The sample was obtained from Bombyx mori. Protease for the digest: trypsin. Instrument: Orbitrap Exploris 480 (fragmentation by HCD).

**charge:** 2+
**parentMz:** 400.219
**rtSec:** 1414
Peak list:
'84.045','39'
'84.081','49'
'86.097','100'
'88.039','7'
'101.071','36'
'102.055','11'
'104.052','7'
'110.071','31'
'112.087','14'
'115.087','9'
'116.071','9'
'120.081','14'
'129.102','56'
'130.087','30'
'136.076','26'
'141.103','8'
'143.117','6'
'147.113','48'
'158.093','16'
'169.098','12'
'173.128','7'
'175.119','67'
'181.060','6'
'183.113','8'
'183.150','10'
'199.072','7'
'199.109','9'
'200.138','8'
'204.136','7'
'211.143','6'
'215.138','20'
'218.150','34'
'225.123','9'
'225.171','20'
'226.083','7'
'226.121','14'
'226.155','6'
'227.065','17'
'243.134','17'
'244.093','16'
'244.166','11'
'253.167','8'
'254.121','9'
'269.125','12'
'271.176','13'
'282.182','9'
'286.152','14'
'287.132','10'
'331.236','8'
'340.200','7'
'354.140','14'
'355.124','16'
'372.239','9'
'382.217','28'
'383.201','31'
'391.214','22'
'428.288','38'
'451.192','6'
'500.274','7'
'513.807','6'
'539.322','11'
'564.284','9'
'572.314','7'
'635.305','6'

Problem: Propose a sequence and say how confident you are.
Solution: {"QDQPLAK": "99%"}

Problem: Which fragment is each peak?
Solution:
- 147.113: y1+
- 218.150: y2+
- 331.236: y3+
- 428.288: y4+
- 244.093: b2+
- 129.102: y1-H2O+
- 130.087: y1-NH3+
- 200.138: y2-H2O+
- 539.322: y5-NH3+
- 226.083: b2-H2O+
- 227.065: b2-NH3+
- 354.140: b3-H2O+
- 355.124: b3-NH3+
- 451.192: b4-H2O+
- 564.284: b5-H2O+
- 101.071: a1+
- 391.214: precursor-H2O++
- 282.182: int(PLA)
- 84.045: imm(Q-NH3)
- 84.081: imm(K-NH3)
- 86.097: imm(L/I)
- 88.039: imm(D)

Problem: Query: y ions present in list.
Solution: y1, y2, y3 and y4.

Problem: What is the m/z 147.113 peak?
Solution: Ion: y1+. m/z: 147.113. Corresponds to the last residue (K), charge 1+.

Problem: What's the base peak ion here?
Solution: The peak at m/z 86.097 comes from imm(L/I), that is, the immonium ion of leucine or isoleucine.

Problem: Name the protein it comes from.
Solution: Signal recognition particle receptor subunit beta (778523, Q0N2R6), residues 162 to 168.